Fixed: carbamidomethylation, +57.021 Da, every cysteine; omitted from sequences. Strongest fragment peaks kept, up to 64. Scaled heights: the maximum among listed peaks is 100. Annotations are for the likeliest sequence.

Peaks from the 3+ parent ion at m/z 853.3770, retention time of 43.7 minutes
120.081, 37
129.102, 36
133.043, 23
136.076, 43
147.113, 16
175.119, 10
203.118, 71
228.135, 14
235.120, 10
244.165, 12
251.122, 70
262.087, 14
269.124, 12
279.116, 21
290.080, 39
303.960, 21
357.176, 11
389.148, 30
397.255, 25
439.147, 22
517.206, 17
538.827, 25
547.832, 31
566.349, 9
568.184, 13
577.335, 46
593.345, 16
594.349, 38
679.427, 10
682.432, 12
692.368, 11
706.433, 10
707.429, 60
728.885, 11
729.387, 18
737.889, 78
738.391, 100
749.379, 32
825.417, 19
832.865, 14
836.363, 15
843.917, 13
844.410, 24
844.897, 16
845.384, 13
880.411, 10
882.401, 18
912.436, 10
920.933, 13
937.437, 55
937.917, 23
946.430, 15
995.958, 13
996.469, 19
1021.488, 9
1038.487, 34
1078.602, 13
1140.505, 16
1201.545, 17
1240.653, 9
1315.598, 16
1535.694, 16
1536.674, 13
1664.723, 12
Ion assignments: {"y1 +K": 147.113, "y5": 577.335, "y7 +GN[Deamidated]": 749.379, "y8 +M": 880.411, "y9 +G": 937.437, "y10 +T": 1038.487, "y11 +Y": 1201.545, "y12 +N": 1315.598, "y14 +GY": 1535.694, "y15 +E": 1664.723, "y15++": 832.865, "y16++ +V": 882.401, "y17++ +Q": 946.430, "y18++ +V": 995.958, "y20++ +CE": 1140.505, "b2 +FM": 279.116, "b3 +C": 439.147, "b4 +E": 568.184, "y1-H2O": 129.102, "y17-NH3++": 937.917, "a2": 251.122, "int(EVQ)": 357.176, "int(CEV)": 389.148, "int(CEVQ)": 517.206, "F immonium": 120.081, "C(cam) immonium": 133.043, "Y immonium": 136.076}
Peptide matches: {"FMCEVQVEGYNYTGMGN[Deamidated]STNKK": 0.95}
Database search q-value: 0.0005

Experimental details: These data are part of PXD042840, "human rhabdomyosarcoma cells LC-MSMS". The sample under study is from Homo sapiens. Experimental condition: strain: RD cell line; EV-A71 strain H; material: cells; medium: DMEM with 2% FBS; treatment: EV-A71 infection + vehicle (PBS); dose: MOI 0.01; time: 24 h. Proteins were cut into peptides with trypsin. The peptide ions were fragmented by HCD; the mass spectrometer was Q Exactive HF.